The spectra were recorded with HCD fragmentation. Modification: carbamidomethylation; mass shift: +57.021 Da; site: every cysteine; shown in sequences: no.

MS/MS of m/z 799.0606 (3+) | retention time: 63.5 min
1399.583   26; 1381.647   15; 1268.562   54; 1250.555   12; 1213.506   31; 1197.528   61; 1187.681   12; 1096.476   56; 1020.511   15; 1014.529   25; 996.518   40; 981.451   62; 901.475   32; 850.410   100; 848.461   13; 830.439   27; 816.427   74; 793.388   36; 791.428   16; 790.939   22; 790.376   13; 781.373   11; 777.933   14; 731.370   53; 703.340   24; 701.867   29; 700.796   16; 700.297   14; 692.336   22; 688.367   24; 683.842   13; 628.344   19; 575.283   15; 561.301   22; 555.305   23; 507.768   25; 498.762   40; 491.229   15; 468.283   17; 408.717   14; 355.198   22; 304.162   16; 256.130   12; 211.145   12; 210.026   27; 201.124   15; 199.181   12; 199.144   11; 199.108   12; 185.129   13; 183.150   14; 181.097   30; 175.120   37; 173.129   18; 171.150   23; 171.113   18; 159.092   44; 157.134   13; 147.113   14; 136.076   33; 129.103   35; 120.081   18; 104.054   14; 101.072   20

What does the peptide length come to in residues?
It contains 22 residues.

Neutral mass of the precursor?
2394.160 Da, which is the difference m/z − 1.00728 multiplied by 3.

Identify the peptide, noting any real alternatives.
IPSAVGYQPTLATDMGTM[+15.9949]QERI [99%]

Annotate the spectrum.
y5 at 692.336, y6 at 793.388, y7 at 850.410, y8 at 981.451, y8^2 at 491.229, y9 at 1096.476, y10 at 1197.528, y11 at 1268.562, y12 at 1381.647, y14^2 at 790.376, b2 at 211.145, b5 at 468.283, b7 at 688.367, b8 at 816.427, b10 at 1014.529, y5-64 at 628.344, y11-18 at 1250.555, y14-18^2 at 781.373, b10-18 at 996.518, a2 at 183.150, internal LA-28 at 157.134, internal AV at 171.113, internal PT-18 at 181.097, internal LA at 185.129, internal PT at 199.108, internal PSA at 256.130, internal PSAV at 355.198, internal PSAVGY at 575.283, Imm-Q at 101.072, Imm-M at 104.054, Imm-Y at 136.076

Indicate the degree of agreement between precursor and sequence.
The error is +1.7 ppm, given a calculated m/z of 799.0593.

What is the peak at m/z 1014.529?
m/z 1014.529 is b10: the first 10 residues (IPSAVGYQPT), charge 1+.

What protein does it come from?
ATP synthase F(1) complex subunit beta, mitochondrial (ATP5F1B, P06576), residues 325 to 346.

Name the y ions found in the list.
y5, y6, y7, y8, y9, y10, y11, y12 and y14.